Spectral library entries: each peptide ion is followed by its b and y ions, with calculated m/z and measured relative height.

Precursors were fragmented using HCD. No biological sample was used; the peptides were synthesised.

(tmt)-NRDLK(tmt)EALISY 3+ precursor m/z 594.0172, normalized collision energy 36
182.081, 355 y1+ / 250.661, 22 b2++ / 269.113, 333 y2+ / 308.174, 133 b3++ / 543.345, 44 b5++ /
566.318, 67 y5+ / 607.867, 422 b6++ / 615.341, 67 b3+ / 643.385, 888 b7++ / 699.927, 999 b8++ /
756.469, 222 b9++ / 799.985, 67 b10++ / 1165.703, 22 y8+

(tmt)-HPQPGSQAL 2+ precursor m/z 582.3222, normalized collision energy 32
132.102, 50 y1+ / 203.139, 60 y2+ / 331.198, 30 y3+ / 345.200, 10 b4++ / 367.229, 430 b1+ /
373.711, 120 b5++ / 417.227, 90 b6++ / 418.230, 10 y4+ / 464.282, 30 b2+ / 481.256, 360 b7++ /
516.775, 360 b8++ / 572.304, 380 y6+ / 592.340, 999 b3+ / 746.415, 80 b5+ / 797.415, 40 y8+ /
833.447, 110 b6+ / 961.505, 60 b7+ / 1032.542, 10 b8+

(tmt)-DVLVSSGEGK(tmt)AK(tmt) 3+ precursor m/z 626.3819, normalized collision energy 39
345.197, 999 b1+ / 376.276, 330 y1+ / 402.789, 40 y3++ / 431.300, 470 y4++ / 444.266, 659 b2+ /
447.313, 290 y2+ / 495.821, 60 y5++ / 524.332, 120 y6++ / 557.350, 749 b3+ / 567.848, 150 y7++ /
611.364, 390 y8++ / 656.418, 370 b4+ / 660.898, 280 y9++ / 715.916, 100 b10++ / 717.440, 240 y10++ /
743.450, 100 b5+ / 751.435, 40 b11++ / 766.974, 150 y11++ / 804.571, 20 y3+ / 830.482, 30 b6+ /
887.504, 40 b7+ / 990.635, 10 y5+ / 1016.546, 70 b8+ / 1047.656, 50 y6+ / 1073.568, 20 b9+ /
1134.688, 50 y7+ / 1221.720, 140 y8+ / 1320.789, 30 y9+

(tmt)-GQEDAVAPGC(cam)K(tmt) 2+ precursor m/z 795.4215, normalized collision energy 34
287.192, 60 b1+ / 376.276, 140 y1+ / 415.250, 90 b2+ / 536.306, 30 y2+ / 544.293, 120 b3+ /
593.328, 40 y3+ / 659.320, 529 b4+ / 690.381, 999 y4+ / 730.357, 270 b5+ / 761.418, 440 y5+ /
829.425, 460 b6+ / 860.486, 90 y6+ / 900.462, 539 b7+ / 931.523, 240 y7+ / 1046.550, 60 y8+ /
1054.537, 10 b9+ / 1175.593, 30 y9+ / 1214.567, 20 b10+ / 1303.651, 10 y10+

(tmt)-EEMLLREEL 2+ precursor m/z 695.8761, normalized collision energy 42
132.102, 130 y1+ / 261.145, 10 y2+ / 359.213, 310 b1+ / 390.187, 20 y3+ / 488.255, 599 b2+ /
501.286, 210 b6++ / 546.288, 150 y4+ / 565.807, 60 b7++ / 619.296, 999 b3+ / 630.329, 90 b8++ /
659.372, 100 y5+ / 732.380, 899 b4+ / 772.456, 60 y6+ / 845.464, 250 b5+ / 903.497, 170 y7+ /
1032.539, 150 y8+

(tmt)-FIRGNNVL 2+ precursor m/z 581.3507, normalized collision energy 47
132.102, 100 y1+ / 231.170, 100 y2+ / 352.226, 30 b4++ / 377.239, 999 b1+ / 409.248, 110 b5++ /
466.269, 140 b6++ / 490.323, 579 b2+ / 515.803, 10 b7++ / 646.424, 20 b3+ / 672.379, 60 y6+ /
703.445, 40 b4+ / 785.463, 40 y7+ / 817.488, 40 b5+ / 931.531, 50 b6+

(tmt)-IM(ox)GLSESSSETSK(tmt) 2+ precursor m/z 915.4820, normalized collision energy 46
343.254, 999 b1+ / 376.276, 689 y1+ / 463.308, 589 y2+ / 490.290, 100 b2+ / 547.311, 100 b3+ /
564.355, 420 y3+ / 660.395, 30 b4+ / 693.398, 150 y4+ / 747.427, 30 b5+ / 780.430, 200 y5+ /
867.462, 190 y6+ / 954.494, 130 y7+ / 1083.537, 50 y8+ / 1170.569, 60 y9+ / 1283.653, 10 y10+ /
1340.674, 20 y11+

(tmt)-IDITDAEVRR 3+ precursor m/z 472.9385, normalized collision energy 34
175.119, 170 y1+ / 215.648, 300 y3++ / 280.169, 20 y4++ / 315.688, 999 y5++ / 331.220, 10 y2+ /
343.254, 40 b1+ / 373.201, 30 y6++ / 423.725, 30 y7++ / 430.288, 30 y3+ / 458.281, 360 b2+ /
480.267, 230 y8++ / 537.781, 50 y9++ / 559.331, 20 y4+ / 571.365, 130 b3+ / 621.848, 80 b9++ /
672.413, 30 b4+ / 745.395, 10 y6+ / 787.440, 230 b5+ / 846.443, 10 y7+ / 858.477, 20 b6+ /
987.520, 30 b7+

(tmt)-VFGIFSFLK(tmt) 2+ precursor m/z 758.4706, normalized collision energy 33
329.239, 999 b1+ / 376.276, 929 y1+ / 476.307, 330 b2+ / 489.360, 330 y2+ / 533.328, 460 b3+ /
636.428, 240 y3+ / 646.413, 500 b4+ / 723.460, 450 y4+ / 793.481, 260 b5+ / 870.529, 599 y5+ /
880.513, 190 b6+ / 983.613, 90 y6+ / 1027.581, 190 b7+ / 1040.634, 380 y7+ / 1140.666, 190 b8+ /
1187.703, 689 y8+

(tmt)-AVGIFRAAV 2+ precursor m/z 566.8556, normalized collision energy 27
118.086, 70 y1+ / 189.123, 170 y2+ / 260.160, 70 y3+ / 301.207, 639 b1+ / 400.276, 430 b2+ /
416.262, 50 y4+ / 437.279, 999 b6++ / 457.297, 110 b3+ / 472.798, 230 b7++ / 508.316, 539 b8++ /
563.330, 90 y5+ / 570.381, 649 b4+ / 676.414, 40 y6+ / 717.450, 140 b5+ / 733.436, 340 y7+ /
832.504, 330 y8+

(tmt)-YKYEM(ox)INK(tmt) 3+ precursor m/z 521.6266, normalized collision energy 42
376.276, 549 y1+ / 490.319, 979 y2+ / 521.328, 999 b2+ / 603.403, 390 y3+ / 684.392, 210 b3+ /
750.438, 30 y4+ / 813.434, 180 b4+

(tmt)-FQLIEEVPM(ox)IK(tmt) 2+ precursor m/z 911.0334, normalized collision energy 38
376.276, 681 y1+ / 377.239, 575 b1+ / 489.360, 272 y2+ / 505.297, 999 b2+ / 618.381, 772 b3+ /
636.395, 15 y3+ / 731.465, 469 b4+ / 733.448, 303 y4+ / 832.516, 91 y5+ / 860.508, 379 b5+ /
961.559, 121 y6+ / 989.551, 757 b6+ / 1088.619, 394 b7+ / 1090.602, 30 y7+

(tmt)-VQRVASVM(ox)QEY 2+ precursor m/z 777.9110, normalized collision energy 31
182.081, 150 y1+ / 329.239, 120 b1+ / 392.256, 20 b5++ / 435.772, 70 b6++ / 439.182, 40 y3+ /
457.297, 30 b2+ / 485.306, 150 b7++ / 558.823, 110 b8++ / 586.218, 40 y4+ / 613.398, 40 b3+ /
622.853, 170 b9++ / 687.374, 999 b10++ / 712.467, 40 b4+ / 783.504, 90 b5+ / 870.536, 70 b6+ /
969.604, 220 b7+ / 1116.640, 80 b8+ / 1226.583, 60 y10+

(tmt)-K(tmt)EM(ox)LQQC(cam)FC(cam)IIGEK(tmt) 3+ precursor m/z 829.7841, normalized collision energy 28
294.218, 20 b1++ / 358.739, 70 b2++ / 376.276, 300 y1+ / 432.257, 30 b3++ / 488.799, 60 b4++ /
505.318, 140 y2+ / 552.828, 220 b5++ / 562.340, 999 y3+ / 587.428, 30 b1+ / 616.857, 170 b6++ /
675.424, 769 y4+ / 696.873, 200 b7++ / 716.471, 20 b2+ / 770.407, 150 b8++ / 788.508, 270 y5+ /
850.422, 370 b9++ / 906.964, 220 b10++ / 948.539, 230 y6+ / 963.506, 110 b11++ / 992.017, 30 b12++ /
1095.607, 110 y7+ / 1104.649, 30 b5+ / 1255.638, 40 y8+ / 1383.696, 20 y9+